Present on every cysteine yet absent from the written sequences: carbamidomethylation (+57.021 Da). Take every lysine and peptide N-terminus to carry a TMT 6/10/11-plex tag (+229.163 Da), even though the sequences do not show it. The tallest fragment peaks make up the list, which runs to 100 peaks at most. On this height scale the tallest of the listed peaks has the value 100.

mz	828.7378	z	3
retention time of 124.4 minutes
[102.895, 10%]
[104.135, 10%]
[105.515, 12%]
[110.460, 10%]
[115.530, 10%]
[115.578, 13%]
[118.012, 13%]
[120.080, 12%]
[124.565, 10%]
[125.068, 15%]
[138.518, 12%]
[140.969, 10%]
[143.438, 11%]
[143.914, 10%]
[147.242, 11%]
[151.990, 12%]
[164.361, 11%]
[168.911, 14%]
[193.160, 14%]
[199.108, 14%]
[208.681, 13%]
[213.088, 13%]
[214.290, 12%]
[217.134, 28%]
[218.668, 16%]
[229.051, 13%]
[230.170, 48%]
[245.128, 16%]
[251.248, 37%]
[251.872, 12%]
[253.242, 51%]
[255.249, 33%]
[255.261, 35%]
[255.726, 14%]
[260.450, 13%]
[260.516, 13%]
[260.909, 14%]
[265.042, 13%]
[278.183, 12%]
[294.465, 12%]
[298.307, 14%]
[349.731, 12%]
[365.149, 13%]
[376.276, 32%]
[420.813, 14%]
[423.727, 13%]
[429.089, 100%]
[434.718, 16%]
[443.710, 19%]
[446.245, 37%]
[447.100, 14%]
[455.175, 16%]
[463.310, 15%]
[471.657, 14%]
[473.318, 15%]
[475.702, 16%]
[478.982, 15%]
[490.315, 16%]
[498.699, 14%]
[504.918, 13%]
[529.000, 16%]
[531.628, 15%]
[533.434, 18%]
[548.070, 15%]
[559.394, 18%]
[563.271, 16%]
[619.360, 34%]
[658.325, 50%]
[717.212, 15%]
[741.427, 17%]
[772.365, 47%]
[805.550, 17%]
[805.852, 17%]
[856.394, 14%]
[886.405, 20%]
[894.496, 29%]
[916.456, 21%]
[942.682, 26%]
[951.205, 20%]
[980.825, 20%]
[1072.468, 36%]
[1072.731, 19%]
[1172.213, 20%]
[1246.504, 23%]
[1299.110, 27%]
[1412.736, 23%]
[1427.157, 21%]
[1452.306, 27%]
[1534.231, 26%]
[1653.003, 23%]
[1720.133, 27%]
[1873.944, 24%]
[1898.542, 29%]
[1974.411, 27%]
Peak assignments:
mz,ion
120.080,Imm-F
230.170,tag ion
376.276,y(1)
446.245,b(2)
490.315,y(2)
619.360,y(3)
658.325,b(4)
772.365,b(5)
886.405,b(6)
1072.468,b(8)
1412.736,y(10)
Putative peptide: DTPDNNADTPFEFTAENK
Reliability: 0.90
Runners-up: none close
Modified residues: only the fixed ones; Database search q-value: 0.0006; Measured neutral mass: 2483.192 Da; Order taken from the database: D1-T2, P3-D4, A7-D8, T9-A15

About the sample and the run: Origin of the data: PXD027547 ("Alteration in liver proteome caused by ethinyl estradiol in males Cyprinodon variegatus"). The origin of the sample is Cyprinodon variegatus. Conditions of this sample: run type: fraction series; material: liver; sex: male; TMT mix: 5 ethinyl estradiol 100 ng/L pools and 5 solvent control (DMSO) pools; time: 7 days exposure. The sample was digested using trypsin. The mass spectrometer used for acquisition was LTQ Orbitrap Elite.